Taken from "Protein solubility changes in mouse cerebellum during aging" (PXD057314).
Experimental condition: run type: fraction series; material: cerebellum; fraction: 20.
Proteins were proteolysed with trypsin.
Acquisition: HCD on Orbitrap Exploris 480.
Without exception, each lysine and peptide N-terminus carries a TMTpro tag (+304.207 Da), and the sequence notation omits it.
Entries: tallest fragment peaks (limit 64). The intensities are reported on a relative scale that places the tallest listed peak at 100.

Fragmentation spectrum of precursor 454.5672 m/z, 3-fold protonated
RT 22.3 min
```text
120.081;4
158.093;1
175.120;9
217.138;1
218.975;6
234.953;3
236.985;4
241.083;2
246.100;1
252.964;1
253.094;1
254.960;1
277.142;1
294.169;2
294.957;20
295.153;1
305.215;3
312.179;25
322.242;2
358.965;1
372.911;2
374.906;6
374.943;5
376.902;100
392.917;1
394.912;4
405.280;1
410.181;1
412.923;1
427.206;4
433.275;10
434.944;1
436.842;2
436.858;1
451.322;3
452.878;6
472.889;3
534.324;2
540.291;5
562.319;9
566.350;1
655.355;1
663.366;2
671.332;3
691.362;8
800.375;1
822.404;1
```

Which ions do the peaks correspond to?
175.120: y1
312.179: y2
427.206: y3
540.291: y4
671.332: y5
800.375: y6
433.275: b1
562.319: b2
691.362: b3
822.404: b4
158.093: y1-NH3
294.169: y2-H2O
295.153: y2-NH3
410.181: y3-NH3
405.280: a1
534.324: a2
663.366: a3
305.215: tag ion

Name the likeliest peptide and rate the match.
1. QEEMIDHR (confidence 0.99)

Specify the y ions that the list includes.
y1, y2, y3, y4, y5 and y6.

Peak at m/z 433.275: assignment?
m/z 433.275: b1, the first residue (Q), charge 1+.

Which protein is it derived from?
Protein CBFA2T1 (Runx1t1, Q61909), residues 310 to 317.